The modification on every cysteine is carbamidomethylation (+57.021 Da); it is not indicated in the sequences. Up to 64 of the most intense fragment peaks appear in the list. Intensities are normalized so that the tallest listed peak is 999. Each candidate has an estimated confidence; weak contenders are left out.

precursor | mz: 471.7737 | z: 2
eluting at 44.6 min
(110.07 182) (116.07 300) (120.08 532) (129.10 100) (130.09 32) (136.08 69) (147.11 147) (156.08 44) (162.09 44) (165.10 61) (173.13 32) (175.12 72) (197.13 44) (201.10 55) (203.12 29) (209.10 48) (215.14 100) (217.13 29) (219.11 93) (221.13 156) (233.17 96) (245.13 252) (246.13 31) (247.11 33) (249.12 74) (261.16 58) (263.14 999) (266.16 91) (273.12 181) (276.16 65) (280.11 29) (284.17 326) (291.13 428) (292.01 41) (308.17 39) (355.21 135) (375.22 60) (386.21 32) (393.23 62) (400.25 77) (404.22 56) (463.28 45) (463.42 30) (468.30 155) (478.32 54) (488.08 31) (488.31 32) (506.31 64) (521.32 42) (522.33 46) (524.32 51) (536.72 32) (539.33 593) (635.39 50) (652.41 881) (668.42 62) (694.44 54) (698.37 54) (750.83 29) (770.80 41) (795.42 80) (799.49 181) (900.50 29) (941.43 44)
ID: [Acetyl]-TFLALAHK
Conf.: 99%
Modifications: acetylation on the N-terminus
Theoretical neutral mass: 941.5335 Da
Precursor mass error: -0.6 ppm
Backbone bonds with an ion: 7 of 7
Protein's organism: Homo sapiens
Measured neutral mass: 941.533 Da
Fragment assignments: immonium H at 110.07, a1 at 116.07, immonium F at 120.08, y1-H2O at 129.10, y1-NH3 at 130.09, y1 at 147.11, internal AH at 209.10, internal FL-CO at 233.17, internal FL at 261.16, a2 at 263.14, y2-H2O at 266.16, b2-H2O at 273.12, y2 at 284.17, b2 at 291.13, y3 at 355.21, b3-H2O at 386.21, internal ALAH at 393.23, y7²⁺ at 400.25, b3 at 404.22, y4 at 468.30, y5 at 539.33, y6-NH3 at 635.39, y6 at 652.41, y7 at 799.49

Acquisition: The analysed material came from Homo sapiens. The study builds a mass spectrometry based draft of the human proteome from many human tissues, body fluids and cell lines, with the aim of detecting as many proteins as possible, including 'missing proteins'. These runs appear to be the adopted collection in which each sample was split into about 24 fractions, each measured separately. Digestion protease: trypsin. Peptide fragmentation: HCD.